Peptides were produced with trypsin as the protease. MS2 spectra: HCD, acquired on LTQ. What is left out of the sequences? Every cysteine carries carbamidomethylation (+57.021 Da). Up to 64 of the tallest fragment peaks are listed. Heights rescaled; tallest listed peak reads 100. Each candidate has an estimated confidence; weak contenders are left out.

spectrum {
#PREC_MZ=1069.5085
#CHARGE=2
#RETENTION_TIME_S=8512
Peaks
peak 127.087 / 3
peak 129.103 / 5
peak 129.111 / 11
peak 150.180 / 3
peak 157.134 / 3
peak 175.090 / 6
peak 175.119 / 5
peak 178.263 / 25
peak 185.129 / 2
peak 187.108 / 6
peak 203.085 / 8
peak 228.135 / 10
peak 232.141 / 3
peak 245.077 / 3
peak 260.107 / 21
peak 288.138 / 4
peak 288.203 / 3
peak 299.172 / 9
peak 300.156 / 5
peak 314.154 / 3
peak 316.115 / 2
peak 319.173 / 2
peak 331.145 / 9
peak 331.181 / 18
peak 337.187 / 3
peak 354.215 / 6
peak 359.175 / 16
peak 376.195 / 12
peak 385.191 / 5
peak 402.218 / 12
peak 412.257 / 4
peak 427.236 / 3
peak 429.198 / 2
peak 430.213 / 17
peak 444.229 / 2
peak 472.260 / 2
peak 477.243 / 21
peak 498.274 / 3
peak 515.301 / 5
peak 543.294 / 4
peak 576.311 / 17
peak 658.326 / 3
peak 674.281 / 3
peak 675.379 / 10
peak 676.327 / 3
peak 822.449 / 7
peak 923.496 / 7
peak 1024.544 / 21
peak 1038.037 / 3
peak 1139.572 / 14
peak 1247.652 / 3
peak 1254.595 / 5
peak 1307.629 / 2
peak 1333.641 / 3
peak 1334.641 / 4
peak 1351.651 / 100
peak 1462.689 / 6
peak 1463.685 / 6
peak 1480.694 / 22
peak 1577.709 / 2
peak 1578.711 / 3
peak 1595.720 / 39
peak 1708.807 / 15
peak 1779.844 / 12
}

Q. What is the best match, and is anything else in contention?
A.
1) AMGVAIDEPDDTTFVVTGSGR (near certain)

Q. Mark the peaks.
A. 157.134 = internal AI-CO; 175.090 = a2; 175.119 = y1; 185.129 = internal AI; 203.085 = b2; 228.135 = internal GVA; 232.141 = y2; 245.077 = internal DE; 260.107 = b3; 288.138 = internal MGV; 300.156 = internal AID; 319.173 = y3; 331.181 = a4; 359.175 = b4; 376.195 = y4; 402.218 = a5; 429.198 = internal AIDE; 430.213 = b5; 477.243 = y5; 515.301 = a6; 543.294 = b6; 576.311 = y6; 658.326 = b7; 675.379 = y7; 676.327 = y13 2+; 822.449 = y8; 923.496 = y9; 1024.544 = y10; 1139.572 = y11; 1254.595 = y12; 1333.641 = y13-H2O; 1334.641 = y13-H2O M+1; 1351.651 = y13; 1462.689 = y14-H2O; 1463.685 = y14-H2O M+1; 1480.694 = y14; 1577.709 = y15-H2O; 1578.711 = y15-H2O M+1; 1595.720 = y15; 1708.807 = y16; 1779.844 = y17

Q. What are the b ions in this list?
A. b2, b3, b4, b5, b6 and b7.